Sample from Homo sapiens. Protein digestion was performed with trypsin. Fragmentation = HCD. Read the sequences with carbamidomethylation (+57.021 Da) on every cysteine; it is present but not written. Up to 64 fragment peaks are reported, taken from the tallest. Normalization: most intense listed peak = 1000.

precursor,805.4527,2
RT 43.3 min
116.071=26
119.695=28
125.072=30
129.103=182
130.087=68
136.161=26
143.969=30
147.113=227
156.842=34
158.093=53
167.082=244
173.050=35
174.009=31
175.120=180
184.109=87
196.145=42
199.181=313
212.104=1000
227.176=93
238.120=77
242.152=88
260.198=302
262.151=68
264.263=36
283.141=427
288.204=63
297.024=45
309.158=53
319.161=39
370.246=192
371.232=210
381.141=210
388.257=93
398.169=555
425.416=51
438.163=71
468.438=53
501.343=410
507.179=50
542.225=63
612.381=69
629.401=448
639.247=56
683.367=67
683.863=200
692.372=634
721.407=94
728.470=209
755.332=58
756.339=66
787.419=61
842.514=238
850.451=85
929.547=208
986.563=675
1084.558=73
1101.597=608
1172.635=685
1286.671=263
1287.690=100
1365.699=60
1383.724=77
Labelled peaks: y1-H2O at 129.103, y1-NH3 at 130.087, y1 at 147.113, internal PN-CO at 184.109, a2 at 199.181, internal PN at 212.104, b2 at 227.176, internal QL at 242.152, y2 at 260.198, internal PNA at 283.141, y3-H2O at 370.246, y3-NH3 at 371.232, y3 at 388.257, internal PNAN[+0.9840] at 398.169, y4 at 501.343, internal PNAN[+0.9840]GS at 542.225, y5-NH3 at 612.381, y5 at 629.401, y13-H2O++ at 683.367, y13-NH3++ at 683.863, y13++ at 692.372, y6 at 728.470, y7 at 842.514, y8 at 929.547, y9 at 986.563, y10-NH3 at 1084.558, y10 at 1101.597, y11 at 1172.635, y12 at 1286.671, y13 at 1383.724
Candidate: LLPNAN[+0.9840]GSNVQLQLK
Probability correct: 99%
Close rivals: none close
Calculated mass: 1608.8835 Da
Matched intensity: 80%
Bonds covered: 13 of 14
Protein: Transmembrane protease serine 11B (TMPRSS11B, Q86T26)
Species: Homo sapiens